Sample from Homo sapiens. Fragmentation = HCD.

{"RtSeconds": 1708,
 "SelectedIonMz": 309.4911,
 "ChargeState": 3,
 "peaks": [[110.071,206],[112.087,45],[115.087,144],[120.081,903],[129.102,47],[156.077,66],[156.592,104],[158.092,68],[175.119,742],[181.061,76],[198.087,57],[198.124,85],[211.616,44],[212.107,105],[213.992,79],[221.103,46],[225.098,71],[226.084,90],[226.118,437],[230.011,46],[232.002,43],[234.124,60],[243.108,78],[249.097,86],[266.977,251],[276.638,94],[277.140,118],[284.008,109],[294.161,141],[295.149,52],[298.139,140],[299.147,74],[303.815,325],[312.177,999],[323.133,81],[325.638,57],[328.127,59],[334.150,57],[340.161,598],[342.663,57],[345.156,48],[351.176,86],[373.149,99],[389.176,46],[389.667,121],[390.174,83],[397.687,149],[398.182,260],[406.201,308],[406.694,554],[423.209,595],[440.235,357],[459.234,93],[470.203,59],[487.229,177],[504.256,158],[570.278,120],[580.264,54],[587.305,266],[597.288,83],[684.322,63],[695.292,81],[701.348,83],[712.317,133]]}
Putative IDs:
* PQNFQHR (0.98)
Modifications: none
Protein: Serine/threonine-protein kinase PAK 6 (PAK6, Q9NQU5)
Observed mass: 925.451 Da
Ion assignments: 110.071 imm(H), 112.087 imm(R-NH3), 120.081 imm(F), 156.592 y2²⁺, 158.092 y1-NH3, 175.119 y1, 198.124 a2, 212.107 y3-NH3²⁺, 226.118 b2, 243.108 internal QN, 277.140 y6³⁺, 295.149 y2-NH3, 303.815 precursor-NH3³⁺, 312.177 y2, 323.133 b3-NH3, 340.161 b3, 342.663 y5-NH3²⁺, 351.176 y5²⁺, 390.174 internal QNF, 406.694 y6-NH3²⁺, 423.209 y3-NH3, 440.235 y3, 459.234 a4, 470.203 b4-NH3, 487.229 b4, 570.278 y4-NH3, 587.305 y4, 684.322 y5-NH3, 701.348 y5